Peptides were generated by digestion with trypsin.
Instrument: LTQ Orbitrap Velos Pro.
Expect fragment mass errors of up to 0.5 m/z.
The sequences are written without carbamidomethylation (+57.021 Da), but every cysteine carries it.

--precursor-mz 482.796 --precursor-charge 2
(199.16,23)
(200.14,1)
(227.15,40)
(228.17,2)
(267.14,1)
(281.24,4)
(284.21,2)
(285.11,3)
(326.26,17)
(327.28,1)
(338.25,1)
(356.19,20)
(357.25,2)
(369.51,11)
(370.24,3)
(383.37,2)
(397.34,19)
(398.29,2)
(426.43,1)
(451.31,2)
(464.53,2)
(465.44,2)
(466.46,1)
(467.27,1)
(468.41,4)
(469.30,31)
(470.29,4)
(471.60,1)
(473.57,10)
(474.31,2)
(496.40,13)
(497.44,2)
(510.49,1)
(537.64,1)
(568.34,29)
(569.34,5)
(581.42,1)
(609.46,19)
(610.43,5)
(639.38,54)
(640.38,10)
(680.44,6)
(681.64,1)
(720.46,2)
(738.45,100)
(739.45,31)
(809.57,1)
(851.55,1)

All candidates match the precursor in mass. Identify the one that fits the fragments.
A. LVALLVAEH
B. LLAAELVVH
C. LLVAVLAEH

Select C (LLVAVLAEH).

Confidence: confident
Fragment assignments:
  199.16 a2+
  227.15 b2+
  285.11 y2+
  326.26 b3+
  356.19 y3+
  357.25 y3+ isotope
  397.34 b4+
  398.29 b4+ isotope
  468.41 a5+
  469.30 y4+
  470.29 y4+ isotope
  496.40 b5+
  497.44 b5+ isotope
  568.34 y5+
  569.34 y5+ isotope
  609.46 b6+
  610.43 b6+ isotope
  639.38 y6+
  640.38 y6+ isotope
  680.44 b7+
  681.64 b7+ isotope
  738.45 y7+
  739.45 y7+ isotope
  809.57 b8+